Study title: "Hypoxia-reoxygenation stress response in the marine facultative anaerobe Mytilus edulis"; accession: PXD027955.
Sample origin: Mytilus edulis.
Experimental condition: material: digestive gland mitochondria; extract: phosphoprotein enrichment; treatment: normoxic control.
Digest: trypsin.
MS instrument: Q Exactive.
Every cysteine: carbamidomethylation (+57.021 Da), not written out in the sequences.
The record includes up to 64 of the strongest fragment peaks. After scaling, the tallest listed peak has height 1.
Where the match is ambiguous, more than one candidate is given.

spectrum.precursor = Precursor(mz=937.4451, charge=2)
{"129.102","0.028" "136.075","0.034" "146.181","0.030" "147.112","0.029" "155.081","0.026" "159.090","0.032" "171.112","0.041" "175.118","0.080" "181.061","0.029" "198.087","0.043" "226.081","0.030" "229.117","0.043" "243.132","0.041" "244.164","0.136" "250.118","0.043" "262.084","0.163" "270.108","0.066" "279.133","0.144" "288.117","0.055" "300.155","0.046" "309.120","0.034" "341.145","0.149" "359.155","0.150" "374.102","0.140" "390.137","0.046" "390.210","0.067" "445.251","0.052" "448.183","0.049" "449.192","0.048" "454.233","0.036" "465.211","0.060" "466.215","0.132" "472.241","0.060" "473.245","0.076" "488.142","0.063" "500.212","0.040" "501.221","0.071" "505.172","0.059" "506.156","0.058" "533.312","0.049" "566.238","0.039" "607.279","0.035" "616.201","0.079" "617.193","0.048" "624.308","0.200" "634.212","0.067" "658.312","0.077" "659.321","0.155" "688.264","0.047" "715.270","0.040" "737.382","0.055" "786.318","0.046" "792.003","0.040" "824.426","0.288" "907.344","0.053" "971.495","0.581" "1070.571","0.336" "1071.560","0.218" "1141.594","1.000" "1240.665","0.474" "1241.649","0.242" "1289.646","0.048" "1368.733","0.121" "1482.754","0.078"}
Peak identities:
175.118 → y(1)
624.308 → y(5)
737.382 → y(6)
824.426 → y(7)
971.495 → y(8)
1070.571 → y(9)
1141.594 → y(10)
1240.665 → y(11)
1368.733 → y(12)
1482.754 → y(13)
506.156 → b(4)
634.212 → b(5)
607.279 → y(5)-NH3
374.102 → b(3)-H2O
488.142 → b(4)-H2O
616.201 → b(5)-H2O
617.193 → b(5)-NH3
715.270 → b(6)-H2O
786.318 → b(7)-H2O
171.112 → internal-VA
262.084 → internal-M(ox)N
505.172 → internal-DM(ox)NQ
136.075 → imm(Y)
Potential peptides: {"EDM(ox)NQVAVFSLATNYR": "99%"}
Intensity explained: 59%
Protein's organism: Mytilus edulis
Order not shown by the fragments: E1-M3, A12-Y15